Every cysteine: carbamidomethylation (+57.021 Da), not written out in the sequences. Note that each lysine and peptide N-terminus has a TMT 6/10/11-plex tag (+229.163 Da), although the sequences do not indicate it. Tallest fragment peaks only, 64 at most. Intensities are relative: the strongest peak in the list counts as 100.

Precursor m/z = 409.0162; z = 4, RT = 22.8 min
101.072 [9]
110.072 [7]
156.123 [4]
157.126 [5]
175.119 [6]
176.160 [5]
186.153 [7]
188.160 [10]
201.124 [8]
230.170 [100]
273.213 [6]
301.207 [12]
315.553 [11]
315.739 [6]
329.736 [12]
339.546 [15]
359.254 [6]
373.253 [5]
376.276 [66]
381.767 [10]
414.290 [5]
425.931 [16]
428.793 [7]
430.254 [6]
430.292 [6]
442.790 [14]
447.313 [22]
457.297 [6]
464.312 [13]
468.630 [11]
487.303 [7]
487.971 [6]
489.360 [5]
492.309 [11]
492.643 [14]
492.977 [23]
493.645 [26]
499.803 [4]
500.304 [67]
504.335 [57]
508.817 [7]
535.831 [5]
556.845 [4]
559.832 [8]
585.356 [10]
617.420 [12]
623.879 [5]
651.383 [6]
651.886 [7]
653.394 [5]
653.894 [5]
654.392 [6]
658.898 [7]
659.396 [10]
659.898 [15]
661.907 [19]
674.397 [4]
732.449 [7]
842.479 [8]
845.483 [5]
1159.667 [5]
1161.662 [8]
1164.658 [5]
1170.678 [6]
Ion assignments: intact tag = 230.170 | a1 = 273.213 | b1 = 301.207 | b2²⁺ = 329.736 | b5³⁺ = 339.546 | y1-NH3 = 359.254 | b3²⁺ = 373.253 | y1 = 376.276 | b4-NH3²⁺ = 442.790 | y2 = 447.313 | y3-NH3 = 487.303 | b5-NH3²⁺ = 500.304 | y3 = 504.335 | b5²⁺ = 508.817 | b6-NH3²⁺ = 556.845 | b7-NH3²⁺ = 585.356 | y4 = 617.420 | y5 = 732.449
Candidate: AKSRDIGAK (near certain, 99%)
Mods: only the fixed ones
Calculated mass: 1632.0291 Da
Error: +4.0 ppm
Share of listed intensity explained: 53%
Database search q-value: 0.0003
Order not fixed by the main ion series: none

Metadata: The sample material stems from Mus musculus. Sample conditions: material: skeletal muscle. The digestion used trypsin. What were the spectra measured on? Q Exactive HF.